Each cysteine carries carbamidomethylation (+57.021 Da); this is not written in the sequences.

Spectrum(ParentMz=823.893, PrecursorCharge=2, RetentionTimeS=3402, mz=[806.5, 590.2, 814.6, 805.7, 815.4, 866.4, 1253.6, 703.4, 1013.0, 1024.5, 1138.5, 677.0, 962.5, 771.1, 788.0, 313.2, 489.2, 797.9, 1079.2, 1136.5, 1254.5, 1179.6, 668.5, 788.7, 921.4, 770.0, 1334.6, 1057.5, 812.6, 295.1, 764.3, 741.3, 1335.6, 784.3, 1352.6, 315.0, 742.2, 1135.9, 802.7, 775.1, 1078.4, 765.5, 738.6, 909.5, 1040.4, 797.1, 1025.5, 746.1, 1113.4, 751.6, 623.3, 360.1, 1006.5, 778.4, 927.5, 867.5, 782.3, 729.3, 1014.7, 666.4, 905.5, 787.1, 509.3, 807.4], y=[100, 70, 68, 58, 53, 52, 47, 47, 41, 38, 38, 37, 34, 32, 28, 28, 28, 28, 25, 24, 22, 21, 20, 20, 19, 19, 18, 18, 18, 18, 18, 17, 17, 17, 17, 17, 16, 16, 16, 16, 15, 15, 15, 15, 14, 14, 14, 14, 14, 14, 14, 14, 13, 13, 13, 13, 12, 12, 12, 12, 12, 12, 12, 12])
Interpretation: FFVDNGTYLTEQGR (prob. 99%)
Formula: C74H107N19O24; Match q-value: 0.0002; Precursor neutral mass: 1645.771 Da; Order not fixed by the main ion series: G6-T7, Q12-R14
Peak annotations:
| m/z | ion |
|---|---|
| 360.1 | y3 +QGR |
| 489.2 | y4 +E |
| 590.2 | y5 +T |
| 703.4 | y6 +L |
| 866.4 | y7 +Y |
| 1024.5 | y9 +GT |
| 1138.5 | y10 +N |
| 1253.6 | y11 +D |
| 1352.6 | y12 +V |
| 677.0 | y12²⁺ |
| 295.1 | b2 +FF |
| 509.3 | b4 +VD |
| 623.3 | b5 +N |
| 1057.5 | b9 |
| 1006.5 | y9-H2O |
| 1334.6 | y12-H2O |
| 764.3 | b7-NH3 |
| 1040.4 | b9-NH3 |
| 814.6 | parent-H2O²⁺ |
| 867.5 | y7 M+1 |
| 1025.5 | y9 M+1 |
| 1254.5 | y11 M+1 |

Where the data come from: Only two runs are present: one labelled as a control and one labelled 'PDSSalt', probably a salt treatment or a different sample type. Digested with trypsin. Ions fragmented via CID. Expect fragment mass errors of up to 0.5 m/z.